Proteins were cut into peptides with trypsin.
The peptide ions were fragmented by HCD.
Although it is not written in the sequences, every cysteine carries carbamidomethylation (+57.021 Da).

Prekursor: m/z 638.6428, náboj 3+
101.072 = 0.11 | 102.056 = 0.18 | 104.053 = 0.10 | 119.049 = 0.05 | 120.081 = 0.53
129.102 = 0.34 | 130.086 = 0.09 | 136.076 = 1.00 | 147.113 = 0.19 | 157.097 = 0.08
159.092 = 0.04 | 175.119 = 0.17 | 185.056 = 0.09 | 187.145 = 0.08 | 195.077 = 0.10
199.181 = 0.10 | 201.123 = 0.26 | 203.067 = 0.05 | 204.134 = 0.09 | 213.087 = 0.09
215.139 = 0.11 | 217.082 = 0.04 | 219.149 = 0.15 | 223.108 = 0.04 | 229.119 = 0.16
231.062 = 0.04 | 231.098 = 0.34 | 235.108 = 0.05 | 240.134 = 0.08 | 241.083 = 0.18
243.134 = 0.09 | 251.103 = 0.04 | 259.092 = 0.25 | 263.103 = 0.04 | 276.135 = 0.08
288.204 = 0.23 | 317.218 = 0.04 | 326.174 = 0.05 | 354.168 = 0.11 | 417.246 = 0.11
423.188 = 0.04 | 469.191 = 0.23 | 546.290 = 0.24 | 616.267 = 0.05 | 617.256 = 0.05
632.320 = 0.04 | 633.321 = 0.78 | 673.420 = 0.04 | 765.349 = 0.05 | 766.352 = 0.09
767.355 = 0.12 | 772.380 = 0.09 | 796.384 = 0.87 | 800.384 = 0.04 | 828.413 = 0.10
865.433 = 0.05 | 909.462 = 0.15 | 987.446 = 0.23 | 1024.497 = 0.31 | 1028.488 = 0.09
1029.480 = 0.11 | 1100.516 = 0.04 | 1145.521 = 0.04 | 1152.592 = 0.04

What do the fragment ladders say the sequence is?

The precursor sits at m/z 638.6428 with charge 3+, so the neutral mass is 1912.907 Da.

The y series goes from the C-terminus, and its starting value is water plus a proton (19.018):
y1 175.119: +156.101 = R
y2 288.204: +113.085 = L/I
y3 417.246: +129.042 = E
y4 546.290: +129.044 = E
y5 633.321: +87.031 = S
y6 796.384: +163.063 = Y
y7 909.462: +113.078 = L/I
y8 1024.497: +115.035 = maybe D
y9 1152.592: +128.095 = K
Interval from the last y ion to the full peptide (MH+): 761.32 = a gap of unknown composition

Result: {761.32}K{115.035}LYSEELR, incomplete where a mass is shown. Leu and Ile weigh the same, so both are written L.

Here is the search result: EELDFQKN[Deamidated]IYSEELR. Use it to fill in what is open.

761.32 Da is EELDFQ, whose residues add up to 761.323.
115.035 Da is N[Deamidated], whose residues add up to 115.027.
Whole peptide: calculated 1912.905 Da, measured 1912.907.

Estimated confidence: very strong
Matched peaks: y1 +R 175.119 | y2 +L 288.204 | y3 +E 417.246 | y4 +E 546.290 | y5 +S 633.321 | y6 +Y 796.384 | y7 +I 909.462 | y8 +N[Deamidated] 1024.497 | y9 +K 1152.592 | y13++ 828.413 | b2 +EE 259.092 | y10-NH3++ 632.320 | b2-H2O 241.083 | b3-H2O 354.168 | b4-H2O 469.191 | b5-H2O 616.267 | b8-H2O 987.446 | a1 102.056 | a2 231.098 | int. LD-CO 201.123 | int. EL-CO 215.139 | int. SE 217.082 | int. YS-CO 223.108 | int. LD 229.119 | int. DF-CO 235.108 | int. EL 243.134 | int. YS 251.103 | int. DF 263.103 | int. FQ 276.135 | Imm-Q 101.072 | Imm-F 120.081 | Imm-Y 136.076